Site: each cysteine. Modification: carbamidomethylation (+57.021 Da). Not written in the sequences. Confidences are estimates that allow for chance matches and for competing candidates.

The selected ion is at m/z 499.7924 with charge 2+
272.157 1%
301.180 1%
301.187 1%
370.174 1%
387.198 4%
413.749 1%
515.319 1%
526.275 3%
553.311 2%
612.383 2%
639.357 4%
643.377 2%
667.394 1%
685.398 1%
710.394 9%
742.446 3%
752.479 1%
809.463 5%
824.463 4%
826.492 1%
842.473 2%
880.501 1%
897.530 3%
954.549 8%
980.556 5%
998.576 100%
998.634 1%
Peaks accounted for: 387.198 [y3]; 826.492 [y7]; 413.749 [y7^2+]; 897.530 [y8]; 612.383 [b6]; 824.463 [b8]; 370.174 [y3-NH3]; 526.275 [y4-NH3]; 639.357 [y5-NH3]; 710.394 [y6-NH3]; 809.463 [y7-NH3]; 880.501 [y8-NH3]; 998.576 [precursor]
Likeliest peptide: TAVALRPDR, 0.99
PTMs: none
Monoisotopic mass: 997.5669 Da
Precursor error: +3.4 ppm
Intensity explained: 82%
Bonds covered: 4 of 8
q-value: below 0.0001
From protein: Coproporphyrinogen-III oxidase (hemN, A0A0H3C9G8)
Residues: 228-236
Organism: Caulobacter vibrioides
Observed mass: 997.570 Da

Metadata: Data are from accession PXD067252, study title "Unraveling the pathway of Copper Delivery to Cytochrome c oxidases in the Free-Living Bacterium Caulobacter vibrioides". Species sampled: Caulobacter vibrioides NA1000. Recorded for this sample: strain: NA1000; material: whole cells. Enzymatic digestion was performed using trypsin. The experiment used timsTOF Pro as its mass spectrometer.